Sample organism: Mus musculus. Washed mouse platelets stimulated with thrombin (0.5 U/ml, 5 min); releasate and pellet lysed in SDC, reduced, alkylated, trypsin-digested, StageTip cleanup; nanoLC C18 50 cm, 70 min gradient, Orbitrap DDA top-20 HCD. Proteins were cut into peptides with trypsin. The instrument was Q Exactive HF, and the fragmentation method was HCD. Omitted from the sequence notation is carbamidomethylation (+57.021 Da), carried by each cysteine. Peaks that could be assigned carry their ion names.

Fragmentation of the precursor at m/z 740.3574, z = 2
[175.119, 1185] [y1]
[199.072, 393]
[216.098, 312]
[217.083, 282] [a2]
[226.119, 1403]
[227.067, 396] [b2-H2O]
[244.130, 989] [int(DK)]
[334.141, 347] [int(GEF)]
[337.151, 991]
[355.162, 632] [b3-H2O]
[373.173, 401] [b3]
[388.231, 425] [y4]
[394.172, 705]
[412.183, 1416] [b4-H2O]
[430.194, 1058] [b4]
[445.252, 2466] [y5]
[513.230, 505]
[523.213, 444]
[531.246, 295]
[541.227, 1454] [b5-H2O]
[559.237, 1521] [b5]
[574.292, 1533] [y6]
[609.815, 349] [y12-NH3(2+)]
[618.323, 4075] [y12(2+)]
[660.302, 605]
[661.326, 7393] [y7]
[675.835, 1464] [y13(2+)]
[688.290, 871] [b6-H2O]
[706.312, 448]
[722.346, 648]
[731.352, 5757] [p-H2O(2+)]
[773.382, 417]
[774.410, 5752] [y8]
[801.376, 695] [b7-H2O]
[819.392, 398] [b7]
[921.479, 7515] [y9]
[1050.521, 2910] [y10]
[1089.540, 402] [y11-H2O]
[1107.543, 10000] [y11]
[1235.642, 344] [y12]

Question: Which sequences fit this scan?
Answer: EDKGEFLSEGGGVR, probability 99%

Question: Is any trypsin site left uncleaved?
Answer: The sequence shows 1: after K3.

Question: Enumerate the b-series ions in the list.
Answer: b3, b4, b5 and b7.